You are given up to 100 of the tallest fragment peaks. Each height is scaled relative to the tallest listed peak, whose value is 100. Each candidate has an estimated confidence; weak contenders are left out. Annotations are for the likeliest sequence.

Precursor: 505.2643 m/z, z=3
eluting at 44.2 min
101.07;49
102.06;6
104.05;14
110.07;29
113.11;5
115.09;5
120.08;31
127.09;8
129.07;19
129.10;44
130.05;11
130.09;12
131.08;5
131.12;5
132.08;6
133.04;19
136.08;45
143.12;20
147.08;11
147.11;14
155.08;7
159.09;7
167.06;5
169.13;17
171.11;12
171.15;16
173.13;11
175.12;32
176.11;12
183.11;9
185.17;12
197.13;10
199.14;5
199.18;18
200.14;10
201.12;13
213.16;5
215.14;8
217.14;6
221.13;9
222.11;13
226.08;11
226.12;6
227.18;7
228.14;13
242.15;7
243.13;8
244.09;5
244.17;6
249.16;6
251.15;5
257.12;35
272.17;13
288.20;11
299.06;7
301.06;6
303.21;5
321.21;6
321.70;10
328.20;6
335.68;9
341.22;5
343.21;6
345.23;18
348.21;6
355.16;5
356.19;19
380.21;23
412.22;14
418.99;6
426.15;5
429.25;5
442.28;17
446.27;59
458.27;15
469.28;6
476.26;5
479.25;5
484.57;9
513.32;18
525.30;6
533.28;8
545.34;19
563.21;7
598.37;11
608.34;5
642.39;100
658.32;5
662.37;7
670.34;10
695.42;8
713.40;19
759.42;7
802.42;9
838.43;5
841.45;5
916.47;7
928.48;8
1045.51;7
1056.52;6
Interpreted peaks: y1+ (175.12), y2+ (288.20), y3+ (345.23), y4+ (446.27), y5+ (545.34), y6+ (642.39), y6++ (321.70), y7+ (802.42), y8+ (916.47), y9+ (1045.51), b2+ (129.07), b3+ (257.12), b4+ (356.19), b5+ (469.28), y3-NH3+ (328.20), y4-NH3+ (429.25), a2+ (101.07), int QVI (341.22), immonium E (102.06), immonium C(cam) (133.04)
Match: GAQVIENC(+57.02)PVTGIR (confident)
Mods: carbamidomethylation on C8; Chemical formula: C63H108N20O21S; Calculated monoisotopic mass: 1512.7719 Da; Backbone bonds with an ion: 12 of 13; Species: Homo sapiens; Observed mass: 1512.771 Da; Residues the ladder does not order: G1-A2

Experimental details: Organism(s): Homo sapiens. Conditions of this sample: material: kidney tissue; method: LC-MS/MS, Q Exactive HF. Peptides were generated by digestion with trypsin. Precursor fragmentation: HCD.